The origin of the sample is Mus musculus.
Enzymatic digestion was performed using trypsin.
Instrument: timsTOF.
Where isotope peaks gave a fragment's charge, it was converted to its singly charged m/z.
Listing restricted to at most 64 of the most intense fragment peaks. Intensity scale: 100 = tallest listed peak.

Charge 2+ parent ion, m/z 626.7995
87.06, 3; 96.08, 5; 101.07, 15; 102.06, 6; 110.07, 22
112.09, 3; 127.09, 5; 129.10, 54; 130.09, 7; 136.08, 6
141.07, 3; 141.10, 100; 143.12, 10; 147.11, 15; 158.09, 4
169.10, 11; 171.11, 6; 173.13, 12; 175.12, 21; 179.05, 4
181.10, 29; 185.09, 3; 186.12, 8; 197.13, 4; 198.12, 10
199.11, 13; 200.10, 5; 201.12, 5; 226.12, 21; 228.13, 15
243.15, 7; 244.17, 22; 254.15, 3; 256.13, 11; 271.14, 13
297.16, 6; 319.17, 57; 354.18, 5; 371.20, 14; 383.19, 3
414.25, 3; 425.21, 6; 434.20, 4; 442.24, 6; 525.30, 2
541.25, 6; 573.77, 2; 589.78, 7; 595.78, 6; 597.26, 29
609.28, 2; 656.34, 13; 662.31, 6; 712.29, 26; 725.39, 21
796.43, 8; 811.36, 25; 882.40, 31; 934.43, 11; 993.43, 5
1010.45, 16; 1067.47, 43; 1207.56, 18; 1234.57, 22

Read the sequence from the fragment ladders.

Neutral precursor mass: 1251.584 Da, from m/z 626.7995 at charge 2+.

Stepping through the y ions from the C-terminus, beginning from water plus a proton (19.018):
y1 175.12: +156.10 = R
y3 319.17: +144.05 = perhaps G + S (order unknown)
y4 434.20: +115.03 = D
y5 597.26: +163.06 = Y
y6 712.29: +115.03 = D
y7 811.36: +99.07 = V
y8 882.40: +71.04 = A
y9 1010.45: +128.05 = Q
y10 1067.47: +57.02 = G
From: last y ion; to: whole peptide (MH+); difference: 185.12 = K with the terminal +57.02

From the N-terminus, the b series, with one proton (1.007) as its origin:
b1 186.12: +185.11 = K with the terminal +57.02
b2 243.15: +57.03 = G
b3 371.20: +128.05 = Q
b4 442.24: +71.04 = A
b6 656.34: +214.10 = perhaps D + V (order unknown)
b8 934.43: +278.09 = perhaps D + Y, or F + M, or M + M(+15.99) (order unknown)
The whole peptide (MH+ - H2O) lies 300.15 above the last b ion, matching unidentified residues

What the steps support is [+57.0215]-KGQAVDYD{144.05}R; they leave the rest open.

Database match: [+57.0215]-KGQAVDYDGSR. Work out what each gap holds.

The gap of 144.05 is GS, calculated 144.053.
Its calculated mass is 1251.584 Da, and the precursor gives 1251.584.

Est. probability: 0.85
Explained peaks: y1 +R 175.12; y3 +GS 319.17; y4 +D 434.20; y5 +Y 597.26; y6 +D 712.29; y7 +V 811.36; y8 +A 882.40; y9 +Q 1010.45; y10 +G 1067.47; b1 +[+57.0215]-K 186.12; b2 +G 243.15; b3 +Q 371.20; b4 +A 442.24; b6 +VD 656.34; b8 +YD 934.43; y1-NH3 158.09; y9-NH3 993.43; b2-NH3 226.12; b3-NH3 354.18; b4-NH3 425.21; a4 414.25; internal AV-CO 143.12; internal AV 171.11; internal QA 200.10; Imm-Q 101.07; Imm-R-NH3 112.09; Imm-Y 136.08